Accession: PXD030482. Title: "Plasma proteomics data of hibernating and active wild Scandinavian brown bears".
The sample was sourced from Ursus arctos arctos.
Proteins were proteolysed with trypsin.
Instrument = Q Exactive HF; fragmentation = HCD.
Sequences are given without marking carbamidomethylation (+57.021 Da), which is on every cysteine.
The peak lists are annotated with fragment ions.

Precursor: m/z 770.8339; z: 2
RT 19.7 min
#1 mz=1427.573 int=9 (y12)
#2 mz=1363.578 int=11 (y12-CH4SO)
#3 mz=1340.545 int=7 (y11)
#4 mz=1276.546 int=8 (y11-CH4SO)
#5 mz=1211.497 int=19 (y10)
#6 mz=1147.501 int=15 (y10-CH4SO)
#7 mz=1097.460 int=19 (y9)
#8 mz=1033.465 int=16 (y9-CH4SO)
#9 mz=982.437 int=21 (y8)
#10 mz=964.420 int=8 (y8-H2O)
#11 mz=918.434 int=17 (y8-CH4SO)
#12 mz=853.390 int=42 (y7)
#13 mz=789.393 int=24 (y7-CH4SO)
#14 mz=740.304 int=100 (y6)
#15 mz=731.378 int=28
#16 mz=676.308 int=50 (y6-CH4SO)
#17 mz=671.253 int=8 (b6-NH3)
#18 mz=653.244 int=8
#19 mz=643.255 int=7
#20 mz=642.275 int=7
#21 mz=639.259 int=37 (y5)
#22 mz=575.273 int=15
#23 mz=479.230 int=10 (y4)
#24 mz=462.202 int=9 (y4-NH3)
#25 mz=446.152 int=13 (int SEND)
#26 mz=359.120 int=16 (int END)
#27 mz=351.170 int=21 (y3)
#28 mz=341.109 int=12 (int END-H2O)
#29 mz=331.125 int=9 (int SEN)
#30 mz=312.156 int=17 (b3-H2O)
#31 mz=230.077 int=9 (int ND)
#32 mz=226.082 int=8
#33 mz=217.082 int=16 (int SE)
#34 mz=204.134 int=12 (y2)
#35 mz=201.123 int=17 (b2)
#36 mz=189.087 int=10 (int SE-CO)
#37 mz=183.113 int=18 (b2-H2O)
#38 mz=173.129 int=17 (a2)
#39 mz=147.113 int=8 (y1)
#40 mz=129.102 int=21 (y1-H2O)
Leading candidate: ISENDEITCQM(ox)GK (99%)
Molecular formula: C60H101N17O26S2
Theoretical neutral mass: 1539.6545 Da
Precursor neutral mass: 1539.653 Da
Order not fixed by the main ion series: none